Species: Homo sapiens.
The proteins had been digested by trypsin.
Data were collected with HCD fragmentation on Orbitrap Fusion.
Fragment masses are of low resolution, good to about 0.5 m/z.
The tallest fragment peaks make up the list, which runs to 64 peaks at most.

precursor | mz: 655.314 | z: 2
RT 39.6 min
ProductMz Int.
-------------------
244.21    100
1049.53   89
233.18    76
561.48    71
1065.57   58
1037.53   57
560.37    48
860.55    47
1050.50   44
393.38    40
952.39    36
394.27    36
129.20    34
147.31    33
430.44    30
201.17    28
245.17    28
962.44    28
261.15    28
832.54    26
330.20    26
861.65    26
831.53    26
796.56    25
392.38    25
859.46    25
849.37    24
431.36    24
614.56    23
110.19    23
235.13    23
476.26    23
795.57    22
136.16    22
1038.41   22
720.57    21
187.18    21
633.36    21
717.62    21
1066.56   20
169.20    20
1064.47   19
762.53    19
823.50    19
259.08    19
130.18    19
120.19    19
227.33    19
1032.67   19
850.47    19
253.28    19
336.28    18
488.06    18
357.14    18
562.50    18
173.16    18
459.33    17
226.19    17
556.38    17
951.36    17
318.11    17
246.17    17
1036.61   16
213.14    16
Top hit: M(+15.99)LSLEEDVTEK
Chance of being right: 0.99
Molecular formula: C54H92N12O23S
Theoretical neutral mass: 1308.6119 Da
Bonds covered: 6 of 10
From protein: Solute carrier family 22 member 1 (SLC22A1, O15245)
Residues: 319-329
Organism: Homo sapiens
Precursor neutral mass: 1308.613 Da
Peak annotations: 120.19 (a1); 129.20 (y1-18); 147.31 (y1); 233.18 (a2); 259.08 (y2-17); 261.15 (b2); 330.20 (b3-18); 459.33 (y4-17); 476.26 (y4); 720.57 (y6); 849.37 (y7); 962.44 (y8); 1049.53 (y9); 1050.50 (y9 iso1)